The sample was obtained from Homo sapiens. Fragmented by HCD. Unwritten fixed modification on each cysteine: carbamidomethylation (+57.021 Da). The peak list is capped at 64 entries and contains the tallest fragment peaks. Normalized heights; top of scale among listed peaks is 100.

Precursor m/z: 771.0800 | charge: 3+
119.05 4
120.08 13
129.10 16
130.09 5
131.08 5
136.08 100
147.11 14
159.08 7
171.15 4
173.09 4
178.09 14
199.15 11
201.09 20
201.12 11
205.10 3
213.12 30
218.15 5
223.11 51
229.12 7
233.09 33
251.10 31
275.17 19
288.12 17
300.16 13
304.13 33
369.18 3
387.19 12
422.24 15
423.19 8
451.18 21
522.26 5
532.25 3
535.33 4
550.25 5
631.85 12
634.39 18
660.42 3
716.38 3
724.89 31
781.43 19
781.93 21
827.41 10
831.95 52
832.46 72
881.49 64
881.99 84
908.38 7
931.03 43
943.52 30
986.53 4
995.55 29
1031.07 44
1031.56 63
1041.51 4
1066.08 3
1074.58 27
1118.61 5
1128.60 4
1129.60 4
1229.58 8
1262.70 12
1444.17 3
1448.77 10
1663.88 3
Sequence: YSAEVVTLWYRPPDVLFGAK
Probability: 0.99
Mods: none | Elemental formula: C111H163N25O29 | Cleavages seen: 16 of 19 | Species: Homo sapiens | Neutral mass: 2310.218 Da | Residues whose order the peaks leave open: Y10-R11, P12-D14
Peak annotations: 147.11 -> y1, 218.15 -> y2, 275.17 -> y3, 422.24 -> y4, 535.33 -> y5, 634.39 -> y6, 943.52 -> y9, 1262.70 -> y11, 631.85 -> y11++, 1448.77 -> y12, 724.89 -> y12++, 781.43 -> y13++, 831.95 -> y14++, 881.49 -> y15++, 931.03 -> y16++, 995.55 -> y17++, 1031.07 -> y18++, 1074.58 -> y19++, 251.10 -> b2, 451.18 -> b4, 550.25 -> b5, 129.10 -> y1-H2O, 130.09 -> y1-NH3, 201.12 -> y2-NH3, 716.38 -> y12-NH3++, 986.53 -> y17-H2O++, 1066.08 -> y19-NH3++, 233.09 -> b2-H2O, 304.13 -> b3-H2O, 532.25 -> b5-H2O, 223.11 -> a2, 423.19 -> a4, 522.26 -> a5, 131.08 -> internal SA-CO, 159.08 -> internal SA, 171.15 -> internal VV-CO, 173.09 -> internal AE-CO, 199.15 -> internal VV, 201.09 -> internal AE, 205.10 -> internal FG, 229.12 -> internal EV, 288.12 -> internal SAE, 300.16 -> internal AEV, 387.19 -> internal SAEV, 120.08 -> immonium F, 136.08 -> immonium Y, 781.93 -> y13++ isotope, 832.46 -> y14++ isotope, 881.99 -> y15++ isotope, 1031.56 -> y18++ isotope